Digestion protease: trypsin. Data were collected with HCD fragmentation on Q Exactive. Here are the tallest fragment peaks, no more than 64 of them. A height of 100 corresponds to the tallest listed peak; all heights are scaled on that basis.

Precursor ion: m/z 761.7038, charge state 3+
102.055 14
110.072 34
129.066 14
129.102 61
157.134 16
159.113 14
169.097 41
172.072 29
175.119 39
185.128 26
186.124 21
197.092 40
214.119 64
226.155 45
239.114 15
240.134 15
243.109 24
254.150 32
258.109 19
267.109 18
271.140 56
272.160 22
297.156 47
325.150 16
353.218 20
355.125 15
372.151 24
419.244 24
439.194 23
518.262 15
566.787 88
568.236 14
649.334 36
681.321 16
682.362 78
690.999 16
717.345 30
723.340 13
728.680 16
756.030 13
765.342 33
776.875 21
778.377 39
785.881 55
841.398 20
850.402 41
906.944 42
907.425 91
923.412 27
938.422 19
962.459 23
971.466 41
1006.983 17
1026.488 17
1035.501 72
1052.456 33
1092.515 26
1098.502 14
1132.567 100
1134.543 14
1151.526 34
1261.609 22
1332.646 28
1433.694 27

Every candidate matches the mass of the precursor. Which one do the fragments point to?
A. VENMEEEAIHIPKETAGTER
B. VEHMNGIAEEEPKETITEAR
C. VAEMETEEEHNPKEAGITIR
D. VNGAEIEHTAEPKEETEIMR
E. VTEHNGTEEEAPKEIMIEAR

It's D: VNGAEIEHTAEPKEETEIMR. How many b and y ions does each candidate match? 2 for A, 2 for B, 2 for C, 21 for D and 2 for E.

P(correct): 99%
Peak labels:
mz,ion
175.119,y1
419.244,y3
649.334,y5
778.377,y6
907.425,y7
518.262,y8²⁺
1132.567,y9
566.787,y9²⁺
1261.609,y10
1332.646,y11
1433.694,y12
717.345,y12²⁺
785.881,y13²⁺
906.944,y15²⁺
971.466,y16²⁺
1006.983,y17²⁺
1092.515,y19²⁺
728.680,y19³⁺
214.119,b2
271.140,b3
850.402,b8
1151.526,b11
776.875,y13-H2O²⁺
841.398,y14-H2O²⁺
962.459,y16-H2O²⁺
1026.488,y18-H2O²⁺
197.092,b2-NH3
325.150,b4-NH3
186.124,a2
756.030,precursor-NH3³⁺
129.066,int(GA)
172.072,int(NG)
226.155,int(PK)
239.114,int(HT)
243.109,int(NGA)
258.109,int(GAE)
267.109,int(EH)
372.151,int(NGAE)
439.194,int(EHTA)
102.055,imm(E)
110.072,imm(H)